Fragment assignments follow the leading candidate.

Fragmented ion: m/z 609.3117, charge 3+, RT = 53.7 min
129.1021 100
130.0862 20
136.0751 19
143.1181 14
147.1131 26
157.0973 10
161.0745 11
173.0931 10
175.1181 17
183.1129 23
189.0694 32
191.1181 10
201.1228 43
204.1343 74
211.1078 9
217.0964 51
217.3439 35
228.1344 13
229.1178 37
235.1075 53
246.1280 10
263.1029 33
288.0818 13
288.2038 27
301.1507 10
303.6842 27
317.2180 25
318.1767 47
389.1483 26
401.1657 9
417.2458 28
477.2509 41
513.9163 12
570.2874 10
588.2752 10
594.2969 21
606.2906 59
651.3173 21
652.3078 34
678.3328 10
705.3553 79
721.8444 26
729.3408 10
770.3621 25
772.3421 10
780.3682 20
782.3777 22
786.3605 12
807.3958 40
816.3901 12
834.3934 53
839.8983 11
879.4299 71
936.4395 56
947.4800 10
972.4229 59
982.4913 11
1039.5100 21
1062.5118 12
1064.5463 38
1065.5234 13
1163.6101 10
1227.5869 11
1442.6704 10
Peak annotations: y1-H2O (129.1021) | y1-NH3 (130.0862) | y1 (147.1131) | y2 (204.1343) | b2-NH3 (211.1078) | b2 (228.1344) | y3 (317.2180) | internal VEC[+57.0215] (389.1483) | y4 (477.2509) | y5-H2O (588.2752) | b5 (594.2969) | y5 (606.2906) | b6 (651.3173) | y6 (705.3553) | y7-H2O (816.3901) | y7 (834.3934) | b8 (879.4299) | y8 (947.4800) | y9 (1062.5118)
Matches:
  VQTHQGIDLEVEC[+57.0215]IGK (fairly confident)
Modifications: carbamidomethylation on C13
Monoisotopic mass: 1824.9040 Da
Precursor mass error: +5.1 ppm
Matched intensity: 40%
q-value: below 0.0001
Protein match: Dihydrodipicolinate reductase (IGS65_005290, A0AAX1JZJ1)
Organism: Streptococcus mutans
Precursor neutral mass: 1824.913 Da
Order not shown by the fragments: V1-Q2, T3-Q5

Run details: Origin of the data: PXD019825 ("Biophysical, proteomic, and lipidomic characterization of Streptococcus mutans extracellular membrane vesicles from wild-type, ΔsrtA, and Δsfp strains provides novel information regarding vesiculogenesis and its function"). The biological source of the sample is Streptococcus mutans serotype C. Recorded for this sample: material: cytoplasmic membrane; medium: Terleckyj defined medium; genotype: wild type. Enzyme: trypsin. Spectra were acquired on Q Exactive HF.